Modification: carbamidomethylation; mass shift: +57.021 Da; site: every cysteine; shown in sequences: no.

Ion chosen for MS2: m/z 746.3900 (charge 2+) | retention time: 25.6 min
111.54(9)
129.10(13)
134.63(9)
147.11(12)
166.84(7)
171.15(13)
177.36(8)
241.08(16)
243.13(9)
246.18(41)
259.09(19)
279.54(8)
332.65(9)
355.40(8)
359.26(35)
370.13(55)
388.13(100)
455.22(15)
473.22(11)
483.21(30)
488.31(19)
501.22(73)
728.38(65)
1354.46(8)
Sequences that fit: {"LETEASNMKEVLK": "90%"}
Modified residues: none
Backbone bonds with an ion: 5 of 12
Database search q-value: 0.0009
Protein match: Adenomatous polyposis coli protein (APC, P25054)
Protein positions: 37-49
Order taken from the database: L1-E2, T3-E4, A5-K9, V11-L12
Fragment matches:
- 129.10: y(1)-18
- 147.11: y(1)
- 243.13: b(2)
- 359.26: y(3)
- 455.22: b(4)-18
- 473.22: b(4)
- 488.31: y(4)

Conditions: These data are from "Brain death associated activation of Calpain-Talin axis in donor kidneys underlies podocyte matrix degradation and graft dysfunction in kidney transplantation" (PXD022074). The origin of the sample is Homo sapiens. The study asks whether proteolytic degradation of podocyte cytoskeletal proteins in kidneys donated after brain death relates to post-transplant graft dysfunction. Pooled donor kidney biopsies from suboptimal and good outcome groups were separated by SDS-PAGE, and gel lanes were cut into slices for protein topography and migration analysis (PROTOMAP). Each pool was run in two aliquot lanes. Sample conditions: run type: fraction series; material: kidney cortex biopsy, pooled; fraction: gel slice 05. The sample was digested using trypsin. Spectrometer: Q Exactive HF.